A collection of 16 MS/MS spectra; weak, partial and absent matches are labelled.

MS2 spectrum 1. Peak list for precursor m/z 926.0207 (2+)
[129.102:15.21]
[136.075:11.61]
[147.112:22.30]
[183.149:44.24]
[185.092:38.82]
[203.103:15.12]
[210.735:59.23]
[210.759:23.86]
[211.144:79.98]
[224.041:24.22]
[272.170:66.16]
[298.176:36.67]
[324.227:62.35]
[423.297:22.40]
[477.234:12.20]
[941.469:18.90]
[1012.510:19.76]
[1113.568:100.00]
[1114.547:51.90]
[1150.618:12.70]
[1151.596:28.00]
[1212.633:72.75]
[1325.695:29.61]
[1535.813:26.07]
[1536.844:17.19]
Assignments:
272.170  y2+ +PR
941.469  y8+
1012.510  y9+ +A
1113.568  y10+ +T
1212.633  y11+ +V
1325.695  y12+ +L
203.103  b2+ +TT
185.092  b2-H2O+
298.176  b3-H2O+
183.149  int(LP-CO)
211.144  int(LP)
324.227  int(LPL)
423.297  int(PLLV)
Best match: TTLPLLVTAQQGLNEPR
How sure: 90%
Monoisotopic mass: 1850.0262 Da; Order not shown by the fragments: L3-L5, Q10-E15, P16-R17

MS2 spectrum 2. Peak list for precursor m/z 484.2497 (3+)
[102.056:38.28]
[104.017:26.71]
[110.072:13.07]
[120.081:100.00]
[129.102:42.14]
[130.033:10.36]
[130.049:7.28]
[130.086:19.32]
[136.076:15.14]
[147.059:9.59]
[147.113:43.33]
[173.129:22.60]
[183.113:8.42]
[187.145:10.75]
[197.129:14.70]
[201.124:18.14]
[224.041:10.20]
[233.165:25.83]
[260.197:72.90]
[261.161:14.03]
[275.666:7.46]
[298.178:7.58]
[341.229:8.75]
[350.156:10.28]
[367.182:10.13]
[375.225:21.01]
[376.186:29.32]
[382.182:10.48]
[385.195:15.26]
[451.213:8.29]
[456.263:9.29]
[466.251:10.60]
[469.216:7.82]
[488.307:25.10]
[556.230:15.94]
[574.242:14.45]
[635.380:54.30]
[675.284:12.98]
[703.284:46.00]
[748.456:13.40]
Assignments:
147.113  y1+ +K
260.197  y2+ +L
375.225  y3+ +D
488.307  y4+ +L
635.380  y5+ +F
748.456  y6+ +L
574.242  b4+
703.284  b5+ +E
129.102  y1-H2O+
130.086  y1-NH3+
382.182  b3-H2O+
556.230  b4-H2O+
102.056  a1+
675.284  a5+
233.165  int(LF-CO)
261.161  int(LF)
376.186  int(FLD)
120.081  imm(F)
Best match: ERNC[+71.0371]ELFLDLK
How sure: 90%

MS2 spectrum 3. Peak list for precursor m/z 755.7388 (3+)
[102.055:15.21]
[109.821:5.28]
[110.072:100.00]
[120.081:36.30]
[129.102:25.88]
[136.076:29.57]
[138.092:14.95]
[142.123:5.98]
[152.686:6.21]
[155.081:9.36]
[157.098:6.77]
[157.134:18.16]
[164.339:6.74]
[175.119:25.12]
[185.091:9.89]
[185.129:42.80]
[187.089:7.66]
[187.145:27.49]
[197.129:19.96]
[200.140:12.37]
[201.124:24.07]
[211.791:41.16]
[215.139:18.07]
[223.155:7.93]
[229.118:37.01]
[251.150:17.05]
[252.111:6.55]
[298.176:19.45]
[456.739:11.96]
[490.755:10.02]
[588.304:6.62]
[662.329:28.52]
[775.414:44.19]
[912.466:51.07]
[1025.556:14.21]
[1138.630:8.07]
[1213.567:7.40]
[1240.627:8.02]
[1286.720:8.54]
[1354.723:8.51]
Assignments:
175.119  y1+ +R
662.329  y5+
775.414  y6+ +L
912.466  y7+ +H
456.739  y7++
1025.556  y8+ +L
1138.630  y9+ +L
215.139  b2+ +LT
490.755  b8++
197.129  b2-H2O+
298.176  b3-H2O+
187.145  a2+
223.155  int(LH-CO)
251.150  int(LH)
252.111  int(HN)
102.055  imm(E)
110.072  imm(H)
120.081  imm(F)
136.076  imm(Y)
Best match: LTTYHNLHFLLHLMEQVR
How sure: 90%
Monoisotopic mass: 2264.1888 Da; Order not shown by the fragments: L1-T2, T3-H8, M14-V17

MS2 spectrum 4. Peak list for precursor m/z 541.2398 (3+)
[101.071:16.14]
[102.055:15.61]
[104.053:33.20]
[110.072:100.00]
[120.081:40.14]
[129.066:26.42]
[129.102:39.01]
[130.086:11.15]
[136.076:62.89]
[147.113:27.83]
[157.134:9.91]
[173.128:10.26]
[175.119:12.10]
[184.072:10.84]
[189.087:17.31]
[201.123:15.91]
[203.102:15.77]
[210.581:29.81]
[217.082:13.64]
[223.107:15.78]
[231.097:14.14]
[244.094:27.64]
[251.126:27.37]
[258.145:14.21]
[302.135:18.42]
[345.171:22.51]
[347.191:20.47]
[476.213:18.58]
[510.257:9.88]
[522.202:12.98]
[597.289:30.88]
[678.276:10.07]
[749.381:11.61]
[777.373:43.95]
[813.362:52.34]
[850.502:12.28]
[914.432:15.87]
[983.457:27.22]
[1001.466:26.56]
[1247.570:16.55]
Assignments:
147.113  y1+ +K
347.191  y3+ +AE
510.257  y4+ +Y
597.289  y5+ +S
813.362  y7+ +SE
522.202  b4+
129.102  y1-H2O+
130.086  y1-NH3+
258.145  y2-H2O+
101.071  imm(Q)
102.055  imm(E)
104.053  imm(M)
120.081  imm(F)
136.076  imm(Y)
Best match: MFQDSSLSESYAEK
How sure: 90%
Monoisotopic mass: 1620.6978 Da; Order not shown by the fragments: M1-D4, S5-L7, S8-E9, A12-E13

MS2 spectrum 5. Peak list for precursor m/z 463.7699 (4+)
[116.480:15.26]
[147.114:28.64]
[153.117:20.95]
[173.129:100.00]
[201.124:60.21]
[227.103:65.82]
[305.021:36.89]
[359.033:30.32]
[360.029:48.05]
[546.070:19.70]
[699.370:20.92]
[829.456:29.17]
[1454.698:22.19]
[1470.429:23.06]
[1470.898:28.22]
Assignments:
147.114  y1+ +K
829.456  y7+
201.124  b2+ +SL
173.129  a2+
Best match: SLLPELSGLITSLHFPK
How sure: 60%

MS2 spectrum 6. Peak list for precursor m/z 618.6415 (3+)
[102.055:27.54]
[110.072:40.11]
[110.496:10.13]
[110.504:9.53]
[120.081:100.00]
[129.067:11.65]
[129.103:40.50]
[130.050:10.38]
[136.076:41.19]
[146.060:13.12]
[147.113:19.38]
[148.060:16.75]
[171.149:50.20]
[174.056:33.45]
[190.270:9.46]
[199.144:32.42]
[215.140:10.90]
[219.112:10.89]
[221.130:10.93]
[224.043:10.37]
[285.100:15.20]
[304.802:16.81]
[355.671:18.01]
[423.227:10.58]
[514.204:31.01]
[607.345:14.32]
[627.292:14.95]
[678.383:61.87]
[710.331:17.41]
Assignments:
147.113  y1+ +K
423.227  y3+ +FE
607.345  y5+ +AL
678.383  y6+ +A
285.100  b2+ +HM[Oxidation]
514.204  b4+ +TQ
627.292  b5+ +I
129.103  y1-H2O+
710.331  b6-H2O+
355.671  b6-H2O++
215.140  int(IT)
219.112  int(FA)
102.055  imm(E)
110.072  imm(H)
120.081  imm(F)
Best match: HM[Oxidation]TQITEATFAALFEK
How sure: 90%
Monoisotopic mass: 1852.9029 Da; Order not shown by the fragments: H1-M2, T3-Q4, T6-F10, A12-L13, F14-E15

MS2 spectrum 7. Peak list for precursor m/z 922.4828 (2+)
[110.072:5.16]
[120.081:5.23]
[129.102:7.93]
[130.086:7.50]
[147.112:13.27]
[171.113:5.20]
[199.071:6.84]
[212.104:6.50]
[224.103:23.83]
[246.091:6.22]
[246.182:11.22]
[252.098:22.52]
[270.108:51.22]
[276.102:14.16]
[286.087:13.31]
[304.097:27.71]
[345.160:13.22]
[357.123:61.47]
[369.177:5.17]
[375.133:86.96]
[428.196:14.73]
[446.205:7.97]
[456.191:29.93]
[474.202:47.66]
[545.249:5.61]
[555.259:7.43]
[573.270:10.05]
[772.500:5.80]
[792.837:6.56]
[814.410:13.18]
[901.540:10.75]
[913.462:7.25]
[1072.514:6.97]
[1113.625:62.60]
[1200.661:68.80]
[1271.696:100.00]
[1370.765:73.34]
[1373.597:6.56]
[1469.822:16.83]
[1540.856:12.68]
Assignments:
147.112  y1+ +K
246.182  y2+ +V
772.500  y7+
901.540  y8+ +E
1113.625  y10+ +PD
1200.661  y11+ +S
1271.696  y12+ +A
1370.765  y13+ +V
1469.822  y14+ +V
1540.856  y15+ +A
304.097  b2+ +EC[+71.0371]
375.133  b3+ +A
474.202  b4+ +V
573.270  b5+ +V
129.102  y1-H2O+
130.086  y1-NH3+
286.087  b2-H2O+
357.123  b3-H2O+
456.191  b4-H2O+
555.259  b5-H2O+
276.102  a2+
446.205  a4+
171.113  int(AV)
246.091  int(C[+71.0371]A)
345.160  int(C[+71.0371]AV)
Best match: EC[+71.0371]AVVASPDEIRGSIVK
How sure: 90%

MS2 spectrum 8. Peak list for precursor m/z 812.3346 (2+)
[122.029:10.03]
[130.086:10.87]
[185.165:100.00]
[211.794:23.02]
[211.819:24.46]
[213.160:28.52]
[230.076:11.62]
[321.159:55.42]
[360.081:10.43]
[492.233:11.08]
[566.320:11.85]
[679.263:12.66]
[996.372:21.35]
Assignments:
321.159  y2+ +C[+71.0371]K
679.263  y5+ +NED
996.372  y8+ +GME
213.160  b2+ +VL
130.086  y1-NH3+
185.165  a2+
230.076  int(DN)
Best match: VLDNGEGMENEDC[+71.0371]K
How sure: 90%

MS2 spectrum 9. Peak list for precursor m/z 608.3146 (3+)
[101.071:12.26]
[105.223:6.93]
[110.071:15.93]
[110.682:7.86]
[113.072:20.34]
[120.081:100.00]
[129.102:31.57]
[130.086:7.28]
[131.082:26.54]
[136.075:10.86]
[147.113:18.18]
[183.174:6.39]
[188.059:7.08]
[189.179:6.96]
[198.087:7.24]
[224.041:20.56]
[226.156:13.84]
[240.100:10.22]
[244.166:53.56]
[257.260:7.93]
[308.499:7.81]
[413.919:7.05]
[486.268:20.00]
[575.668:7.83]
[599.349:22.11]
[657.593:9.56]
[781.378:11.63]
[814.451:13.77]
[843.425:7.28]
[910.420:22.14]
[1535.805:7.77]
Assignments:
147.113  y1+ +K
781.378  y6+
910.420  y7+ +E
486.268  b4+
599.349  b5+ +I
814.451  b7+ +QS
129.102  y1-H2O+
130.086  y1-NH3+
101.071  imm(Q)
120.081  imm(F)
Best match: RTDLIQSVEFSDREK
How sure: 90%
Monoisotopic mass: 1821.9221 Da; Order not shown by the fragments: R1-L4, Q6-S7, F10-E14

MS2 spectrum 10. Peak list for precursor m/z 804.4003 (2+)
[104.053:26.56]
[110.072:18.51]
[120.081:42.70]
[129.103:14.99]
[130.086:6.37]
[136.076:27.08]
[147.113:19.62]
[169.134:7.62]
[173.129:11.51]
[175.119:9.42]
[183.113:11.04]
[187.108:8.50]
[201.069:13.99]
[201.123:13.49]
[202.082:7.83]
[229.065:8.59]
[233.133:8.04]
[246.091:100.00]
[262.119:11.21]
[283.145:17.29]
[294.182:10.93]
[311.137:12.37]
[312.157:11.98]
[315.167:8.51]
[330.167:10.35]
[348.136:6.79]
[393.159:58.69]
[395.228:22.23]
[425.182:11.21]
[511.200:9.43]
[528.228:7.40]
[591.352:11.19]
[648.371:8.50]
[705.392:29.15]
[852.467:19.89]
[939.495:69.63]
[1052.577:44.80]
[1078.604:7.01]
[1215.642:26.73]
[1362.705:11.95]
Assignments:
147.113  y1+ +K
294.182  y2+ +F
395.228  y3+ +T
591.352  y5+ +PV
648.371  y6+ +G
705.392  y7+ +G
852.467  y8+ +F
939.495  y9+ +S
1052.577  y10+ +L
1215.642  y11+ +Y
1362.705  y12+ +F
246.091  b2+ +MN
393.159  b3+ +F
129.103  y1-H2O+
130.086  y1-NH3+
229.065  b2-NH3+
173.129  int(LS-CO)
183.113  int(LS-H2O)
201.123  int(LS)
262.119  int(NF)
283.145  int(FY-CO)
311.137  int(FY)
425.182  int(NFY)
104.053  imm(M)
120.081  imm(F)
136.076  imm(Y)
Best match: MNFYLSFGGPVTFK
How sure: 99%
Monoisotopic mass: 1606.7854 Da; Order not shown by the fragments: M1-N2, P10-V11

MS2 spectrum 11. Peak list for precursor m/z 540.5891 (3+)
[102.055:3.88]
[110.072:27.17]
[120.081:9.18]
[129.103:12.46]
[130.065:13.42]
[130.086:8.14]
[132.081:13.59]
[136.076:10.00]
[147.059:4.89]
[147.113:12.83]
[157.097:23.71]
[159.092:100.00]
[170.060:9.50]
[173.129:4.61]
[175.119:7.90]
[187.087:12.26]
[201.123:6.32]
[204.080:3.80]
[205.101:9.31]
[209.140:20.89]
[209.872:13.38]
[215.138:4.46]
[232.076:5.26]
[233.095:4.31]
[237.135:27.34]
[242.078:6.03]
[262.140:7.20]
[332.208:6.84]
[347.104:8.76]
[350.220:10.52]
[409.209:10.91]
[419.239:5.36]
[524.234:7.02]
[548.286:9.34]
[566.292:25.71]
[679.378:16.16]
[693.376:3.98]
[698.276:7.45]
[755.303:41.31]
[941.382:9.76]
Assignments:
147.113  y1+ +K
262.140  y2+ +D
409.209  y3+ +F
524.234  y4+ +D
698.276  y5+ +C[+71.0371]
755.303  y6+ +G
941.382  y7+ +W
237.135  b2+ +HV
350.220  b3+ +I
566.292  b5+ +SE
679.378  b6+ +L
129.103  y1-H2O+
130.086  y1-NH3+
332.208  b3-H2O+
419.239  b4-H2O+
548.286  b5-H2O+
209.140  a2+
173.129  int(IS-CO)
201.123  int(IS)
204.080  int(GC[+71.0371]-CO)
232.076  int(GC[+71.0371])
347.104  int(GC[+71.0371]D)
102.055  imm(E)
110.072  imm(H)
120.081  imm(F)
159.092  imm(W)
Best match: HVISELWGC[+71.0371]DFDK
How sure: 90%

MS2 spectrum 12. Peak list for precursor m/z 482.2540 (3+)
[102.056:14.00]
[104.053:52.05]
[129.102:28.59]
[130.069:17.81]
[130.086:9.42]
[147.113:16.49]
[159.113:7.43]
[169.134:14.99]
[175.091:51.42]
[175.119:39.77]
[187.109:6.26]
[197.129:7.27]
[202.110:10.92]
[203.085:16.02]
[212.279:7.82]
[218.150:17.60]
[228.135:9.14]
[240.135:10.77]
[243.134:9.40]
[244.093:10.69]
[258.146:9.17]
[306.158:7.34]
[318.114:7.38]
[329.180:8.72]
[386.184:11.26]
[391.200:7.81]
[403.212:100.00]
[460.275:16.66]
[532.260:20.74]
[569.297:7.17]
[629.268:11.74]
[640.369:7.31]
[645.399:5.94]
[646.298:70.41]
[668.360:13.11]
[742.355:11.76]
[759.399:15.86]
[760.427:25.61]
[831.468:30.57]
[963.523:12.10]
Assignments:
175.119  y1+ +R
306.158  y2+ +M
403.212  y3+ +P
202.110  y3++
532.260  y4+ +E
646.298  y5+ +N
258.146  b2+ +EK
386.184  y3-NH3+
629.268  y5-NH3+
742.355  y6-NH3+
240.135  b2-H2O+
569.297  b5-H2O+
668.360  b6-H2O+
102.056  a1+
159.113  int(SV-CO)
187.109  int(SV)
228.135  int(LN)
243.134  int(IE)
244.093  int(NE)
104.053  imm(M)
Best match: EKIESVLNEPMR
How sure: 99%
Monoisotopic mass: 1443.7392 Da; Order not shown by the fragments: E1-K2, I3-L7

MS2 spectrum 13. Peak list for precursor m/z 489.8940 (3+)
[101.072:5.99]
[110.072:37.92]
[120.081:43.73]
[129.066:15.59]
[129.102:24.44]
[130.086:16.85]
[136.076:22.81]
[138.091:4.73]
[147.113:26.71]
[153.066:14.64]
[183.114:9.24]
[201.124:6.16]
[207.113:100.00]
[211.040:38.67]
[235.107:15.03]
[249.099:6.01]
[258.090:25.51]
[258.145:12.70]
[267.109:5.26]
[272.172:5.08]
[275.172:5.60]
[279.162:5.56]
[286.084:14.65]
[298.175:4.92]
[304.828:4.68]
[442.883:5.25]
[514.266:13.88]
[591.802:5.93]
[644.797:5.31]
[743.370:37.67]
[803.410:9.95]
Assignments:
147.113  y1+ +K
275.172  y2+ +Q
138.091  y2++
803.410  y6+
591.802  y9++ +LEH
286.084  b2+ +[-17.0265]-QC[+71.0371]
129.102  y1-H2O+
130.086  y1-NH3+
258.145  y2-NH3+
258.090  a2+
101.072  imm(Q)
110.072  imm(H)
136.076  imm(Y)
Best match: [-17.0265]-QC[+71.0371]LEHYLDHQK
How sure: 90%

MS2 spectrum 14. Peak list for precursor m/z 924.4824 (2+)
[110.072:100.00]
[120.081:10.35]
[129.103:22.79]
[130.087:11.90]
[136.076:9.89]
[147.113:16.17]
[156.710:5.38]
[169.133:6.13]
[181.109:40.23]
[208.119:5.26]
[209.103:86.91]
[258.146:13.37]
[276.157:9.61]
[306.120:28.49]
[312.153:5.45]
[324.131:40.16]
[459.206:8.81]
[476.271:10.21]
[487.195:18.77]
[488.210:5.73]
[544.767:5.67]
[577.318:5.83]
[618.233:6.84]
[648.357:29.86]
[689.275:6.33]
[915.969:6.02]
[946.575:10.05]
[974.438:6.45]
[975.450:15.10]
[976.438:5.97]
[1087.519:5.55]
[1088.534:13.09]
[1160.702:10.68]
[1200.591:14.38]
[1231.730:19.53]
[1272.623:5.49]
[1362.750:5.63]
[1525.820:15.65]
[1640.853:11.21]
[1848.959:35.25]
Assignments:
147.113  y1+ +K
276.157  y2+ +E
476.271  y4+ +SI
577.318  y5+ +T
648.357  y6+ +A
209.103  b2+ +HA
324.131  b3+ +D
487.195  b4+ +Y
618.233  b5+ +M
689.275  b6+ +A
974.438  b9+ +TLA
1087.519  b10+ +L
129.103  y1-H2O+
130.087  y1-NH3+
258.146  y2-H2O+
306.120  b3-H2O+
181.109  a2+
915.969  prec-NH3++
110.072  imm(H)
136.076  imm(Y)
Best match: HADYMATLALIATSIEK
How sure: 99%
Monoisotopic mass: 1846.9499 Da; Order not shown by the fragments: H1-A2, T7-A9, S14-I15

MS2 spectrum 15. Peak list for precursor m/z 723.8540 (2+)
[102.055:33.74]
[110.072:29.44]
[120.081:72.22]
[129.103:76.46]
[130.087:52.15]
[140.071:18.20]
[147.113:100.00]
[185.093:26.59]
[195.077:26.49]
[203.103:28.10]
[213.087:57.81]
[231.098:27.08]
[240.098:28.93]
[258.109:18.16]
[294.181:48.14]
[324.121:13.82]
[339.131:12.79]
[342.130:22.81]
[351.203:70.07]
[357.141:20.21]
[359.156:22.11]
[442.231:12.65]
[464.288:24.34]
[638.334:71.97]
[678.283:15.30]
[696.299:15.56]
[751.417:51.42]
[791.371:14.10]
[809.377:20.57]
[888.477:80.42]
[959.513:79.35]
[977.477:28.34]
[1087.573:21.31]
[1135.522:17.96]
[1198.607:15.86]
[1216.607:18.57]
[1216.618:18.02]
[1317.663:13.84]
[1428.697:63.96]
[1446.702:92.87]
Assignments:
147.113  y1+ +K
294.181  y2+ +F
351.203  y3+ +G
464.288  y4+ +L
638.334  y5+ +C[+71.0371]
751.417  y6+ +L
888.477  y7+ +H
959.513  y8+ +A
1087.573  y9+ +Q
1216.618  y10+ +E
1317.663  y11+ +T
231.098  b2+ +ET
696.299  b6+
809.377  b7+ +L
129.103  y1-H2O+
130.087  y1-NH3+
1198.607  y10-H2O+
213.087  b2-H2O+
342.130  b3-H2O+
678.283  b6-H2O+
791.371  b7-H2O+
1135.522  b10-H2O+
102.055  a1+
203.103  a2+
1446.702  prec+
240.098  int(EQ-H2O)
258.109  int(EQ)
359.156  int(TEQ)
110.072  imm(H)
120.081  imm(F)
Best match: ETEQAHLC[+71.0371]LGFK
How sure: 90%

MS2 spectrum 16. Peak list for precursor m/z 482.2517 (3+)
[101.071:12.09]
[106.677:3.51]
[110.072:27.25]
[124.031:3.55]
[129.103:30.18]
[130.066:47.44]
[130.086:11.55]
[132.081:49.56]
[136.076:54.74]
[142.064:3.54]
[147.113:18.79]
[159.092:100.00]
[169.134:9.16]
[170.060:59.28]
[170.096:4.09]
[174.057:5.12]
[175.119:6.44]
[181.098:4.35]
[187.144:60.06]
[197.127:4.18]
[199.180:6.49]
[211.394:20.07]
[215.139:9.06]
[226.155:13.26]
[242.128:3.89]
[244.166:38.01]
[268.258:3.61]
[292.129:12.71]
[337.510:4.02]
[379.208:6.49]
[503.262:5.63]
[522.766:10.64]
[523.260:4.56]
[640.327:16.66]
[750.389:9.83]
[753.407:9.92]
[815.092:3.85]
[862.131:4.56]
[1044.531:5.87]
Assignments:
147.113  y1+ +K
244.166  y2+ +P
503.262  y4+ +QM
640.327  y5+ +H
753.407  y6+ +L
1044.531  y8+ +YQ
522.766  y8++
129.103  y1-H2O+
130.086  y1-NH3+
226.155  y2-H2O+
187.144  int(TI-CO)
197.127  int(TI-H2O)
215.139  int(TI)
292.129  int(YQ)
379.208  int(QLH)
101.071  imm(Q)
110.072  imm(H)
136.076  imm(Y)
159.092  imm(W)
Best match: WTIYQLHQMPK
How sure: 99%
Monoisotopic mass: 1443.7333 Da; Order not shown by the fragments: W1-I3, Y4-Q5, Q8-M9

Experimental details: Source organism: Bacillus subtilis subsp. subtilis str. 168. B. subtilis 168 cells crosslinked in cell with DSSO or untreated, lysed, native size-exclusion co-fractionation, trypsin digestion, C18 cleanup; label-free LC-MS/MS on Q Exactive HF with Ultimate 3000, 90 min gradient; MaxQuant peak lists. Cleaved with trypsin.